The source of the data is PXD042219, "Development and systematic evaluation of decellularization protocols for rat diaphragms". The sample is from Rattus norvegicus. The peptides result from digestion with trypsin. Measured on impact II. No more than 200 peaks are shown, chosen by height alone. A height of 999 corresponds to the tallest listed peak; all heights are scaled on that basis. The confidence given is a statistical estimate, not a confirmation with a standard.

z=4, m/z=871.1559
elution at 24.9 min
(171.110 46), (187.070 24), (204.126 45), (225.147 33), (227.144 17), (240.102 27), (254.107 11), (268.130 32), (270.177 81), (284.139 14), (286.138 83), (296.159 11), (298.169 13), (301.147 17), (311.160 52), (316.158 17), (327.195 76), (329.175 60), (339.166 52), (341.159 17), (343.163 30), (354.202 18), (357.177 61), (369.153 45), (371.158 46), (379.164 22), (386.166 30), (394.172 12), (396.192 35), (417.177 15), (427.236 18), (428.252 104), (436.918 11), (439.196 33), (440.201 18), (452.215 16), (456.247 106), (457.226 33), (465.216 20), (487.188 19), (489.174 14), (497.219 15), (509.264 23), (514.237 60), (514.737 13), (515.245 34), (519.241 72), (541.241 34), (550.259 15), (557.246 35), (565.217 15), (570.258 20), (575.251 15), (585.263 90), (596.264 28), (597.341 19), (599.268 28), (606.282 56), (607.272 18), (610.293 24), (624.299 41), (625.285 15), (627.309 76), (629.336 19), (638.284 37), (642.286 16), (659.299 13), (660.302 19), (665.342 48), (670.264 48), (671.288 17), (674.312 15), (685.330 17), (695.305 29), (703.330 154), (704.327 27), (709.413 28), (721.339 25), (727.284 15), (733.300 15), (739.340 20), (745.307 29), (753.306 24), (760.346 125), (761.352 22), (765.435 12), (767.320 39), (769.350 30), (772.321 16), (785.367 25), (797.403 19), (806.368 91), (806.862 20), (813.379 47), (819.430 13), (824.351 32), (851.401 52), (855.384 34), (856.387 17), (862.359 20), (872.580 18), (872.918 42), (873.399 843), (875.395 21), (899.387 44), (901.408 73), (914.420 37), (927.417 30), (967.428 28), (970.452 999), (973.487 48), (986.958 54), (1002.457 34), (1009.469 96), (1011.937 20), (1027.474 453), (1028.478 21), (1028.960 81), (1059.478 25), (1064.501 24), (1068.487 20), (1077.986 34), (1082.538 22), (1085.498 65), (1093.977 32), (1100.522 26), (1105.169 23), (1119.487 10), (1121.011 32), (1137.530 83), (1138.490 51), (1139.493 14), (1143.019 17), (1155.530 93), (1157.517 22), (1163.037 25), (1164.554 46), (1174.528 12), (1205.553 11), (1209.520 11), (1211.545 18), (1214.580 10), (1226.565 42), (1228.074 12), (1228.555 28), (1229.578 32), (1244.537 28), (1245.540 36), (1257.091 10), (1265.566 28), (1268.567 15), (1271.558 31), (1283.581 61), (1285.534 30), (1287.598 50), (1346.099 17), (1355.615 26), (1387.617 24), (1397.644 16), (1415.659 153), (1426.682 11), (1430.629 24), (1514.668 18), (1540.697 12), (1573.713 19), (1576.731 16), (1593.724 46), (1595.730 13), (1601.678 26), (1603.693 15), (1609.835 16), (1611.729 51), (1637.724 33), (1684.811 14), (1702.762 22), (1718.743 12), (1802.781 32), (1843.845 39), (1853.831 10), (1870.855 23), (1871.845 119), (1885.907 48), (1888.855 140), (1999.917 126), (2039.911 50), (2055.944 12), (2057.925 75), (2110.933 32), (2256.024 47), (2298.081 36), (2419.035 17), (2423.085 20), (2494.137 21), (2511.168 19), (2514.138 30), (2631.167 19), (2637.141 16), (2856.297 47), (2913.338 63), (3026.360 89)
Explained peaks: nothing assigned
Best hit: no reliable match